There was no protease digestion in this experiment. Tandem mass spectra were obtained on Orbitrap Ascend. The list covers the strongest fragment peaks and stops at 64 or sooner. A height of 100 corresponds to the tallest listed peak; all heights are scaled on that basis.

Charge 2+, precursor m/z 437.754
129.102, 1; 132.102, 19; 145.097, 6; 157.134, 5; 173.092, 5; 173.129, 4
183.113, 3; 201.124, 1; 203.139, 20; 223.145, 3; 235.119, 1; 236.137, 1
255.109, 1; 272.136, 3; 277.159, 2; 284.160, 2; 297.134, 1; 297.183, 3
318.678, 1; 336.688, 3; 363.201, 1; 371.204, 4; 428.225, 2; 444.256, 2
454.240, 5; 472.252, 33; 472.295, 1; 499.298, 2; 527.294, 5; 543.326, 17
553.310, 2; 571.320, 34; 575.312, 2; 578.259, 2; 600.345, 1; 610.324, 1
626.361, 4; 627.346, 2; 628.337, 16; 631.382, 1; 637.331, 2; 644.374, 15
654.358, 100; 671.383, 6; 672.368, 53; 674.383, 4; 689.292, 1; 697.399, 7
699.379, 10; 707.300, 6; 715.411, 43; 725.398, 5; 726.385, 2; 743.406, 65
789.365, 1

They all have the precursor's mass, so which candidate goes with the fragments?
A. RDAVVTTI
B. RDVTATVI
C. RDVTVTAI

Answer: C

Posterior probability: 0.99
Fragment annotation:
m/z 132.102: y1
m/z 145.097: int. TA-CO
m/z 173.092: int. TA
m/z 173.129: int. VT-CO
m/z 183.113: int. VT-H2O
m/z 201.124: int. VT
m/z 203.139: y2
m/z 255.109: b2-NH3
m/z 272.136: b2
m/z 277.159: b5-H2O++
m/z 336.688: b6++
m/z 363.201: b7-H2O++
m/z 371.204: b3
m/z 444.256: a4
m/z 454.240: b4-H2O
m/z 472.252: b4
m/z 543.326: a5
m/z 553.310: b5-H2O
m/z 571.320: b5
m/z 644.374: a6
m/z 654.358: b6-H2O
m/z 672.368: b6
m/z 715.411: a7
m/z 725.398: b7-H2O
m/z 726.385: b7-NH3
m/z 743.406: b7